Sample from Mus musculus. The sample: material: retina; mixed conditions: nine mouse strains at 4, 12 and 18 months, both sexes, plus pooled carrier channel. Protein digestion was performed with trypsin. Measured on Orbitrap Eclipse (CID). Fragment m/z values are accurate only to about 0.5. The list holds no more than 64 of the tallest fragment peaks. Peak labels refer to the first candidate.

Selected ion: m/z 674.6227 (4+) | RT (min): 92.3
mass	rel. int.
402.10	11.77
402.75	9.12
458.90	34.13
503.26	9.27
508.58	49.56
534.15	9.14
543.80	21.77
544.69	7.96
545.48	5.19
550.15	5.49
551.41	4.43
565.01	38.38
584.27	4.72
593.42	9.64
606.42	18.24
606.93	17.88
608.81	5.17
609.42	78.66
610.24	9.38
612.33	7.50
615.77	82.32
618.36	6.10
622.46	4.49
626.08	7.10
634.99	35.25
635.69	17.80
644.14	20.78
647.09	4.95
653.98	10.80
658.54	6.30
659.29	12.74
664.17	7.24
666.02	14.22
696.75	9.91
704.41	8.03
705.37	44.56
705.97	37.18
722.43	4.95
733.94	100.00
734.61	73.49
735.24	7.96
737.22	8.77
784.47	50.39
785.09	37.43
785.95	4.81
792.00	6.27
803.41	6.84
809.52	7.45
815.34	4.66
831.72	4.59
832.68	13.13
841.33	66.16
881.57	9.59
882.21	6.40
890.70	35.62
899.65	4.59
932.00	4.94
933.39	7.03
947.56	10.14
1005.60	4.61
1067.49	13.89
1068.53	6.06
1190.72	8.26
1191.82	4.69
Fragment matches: 622.46 (y5); 1067.49 (y10); 612.33 (y11++ +R); 705.37 (y12++ +W); 733.94 (y13++ +G); 784.47 (y14++ +T); 890.70 (y16++ +VL); 704.41 (b4); 803.41 (b5 +V); 458.90 (b6++ +I); 508.58 (b7++ +V); 565.01 (b8++ +L); 615.77 (b9++ +T); 644.14 (b10++ +G); 737.22 (b11++ +W); 543.80 (b12+++ +R); 503.26 (y4-H2O); 881.57 (y16-H2O++); 402.75 (b5++ or y11-H2O+++); 841.33 (y15++ or b21+++); 1068.53 (y10 isotope)
Peptide matches: {"K[TMTpro]GDVVIVLTGWRPGSGFTNTMR": "90%"}
PTMs: a TMTpro tag on K1 | Chemical formula: C114[13C]7H196N32[15N]2O33S | Monoisotopic mass: 2694.4600 Da | Bond coverage: 10 of 21 | Source protein: Pyruvate kinase PKM (Pkm, P52480) | Protein's organism: Mus musculus | Residues the ladder does not order: K1-V4, P13-F17, T18-R22